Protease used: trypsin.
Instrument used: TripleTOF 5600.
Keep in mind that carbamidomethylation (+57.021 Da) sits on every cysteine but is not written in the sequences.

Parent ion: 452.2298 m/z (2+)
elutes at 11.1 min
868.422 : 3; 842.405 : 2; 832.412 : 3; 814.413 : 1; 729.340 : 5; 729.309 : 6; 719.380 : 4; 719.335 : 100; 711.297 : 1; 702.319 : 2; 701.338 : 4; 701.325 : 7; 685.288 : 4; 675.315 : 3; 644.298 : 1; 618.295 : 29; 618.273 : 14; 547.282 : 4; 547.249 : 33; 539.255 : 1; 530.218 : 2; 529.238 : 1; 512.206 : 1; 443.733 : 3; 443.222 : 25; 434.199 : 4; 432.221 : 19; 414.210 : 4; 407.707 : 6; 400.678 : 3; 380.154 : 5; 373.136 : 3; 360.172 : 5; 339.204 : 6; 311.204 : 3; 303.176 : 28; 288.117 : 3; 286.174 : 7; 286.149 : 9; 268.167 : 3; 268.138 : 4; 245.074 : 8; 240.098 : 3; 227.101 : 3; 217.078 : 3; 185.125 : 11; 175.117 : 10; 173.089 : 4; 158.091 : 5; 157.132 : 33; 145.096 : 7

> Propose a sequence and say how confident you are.
1) ALTADEQR: confident, 99%

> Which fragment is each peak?
* 157.132 = a2
* 158.091 = y1-NH3
* 175.117 = y1
* 268.167 = b3-H2O
* 286.149 = y2-NH3
* 286.174 = b3
* 288.117 = internal TAD
* 303.176 = y2
* 339.204 = b4-H2O
* 360.172 = y6^2
* 373.136 = internal DEQ
* 407.707 = y7-H2O^2
* 414.210 = y3-H2O
* 432.221 = y3
* 443.222 = precursor-H2O^2
* 529.238 = y4-H2O
* 530.218 = y4-NH3
* 547.249 = y4
* 618.295 = y5
* 701.325 = y6-H2O
* 702.319 = y6-NH3
* 719.335 = y6
* 729.340 = b7
* 814.413 = y7-H2O
* 832.412 = y7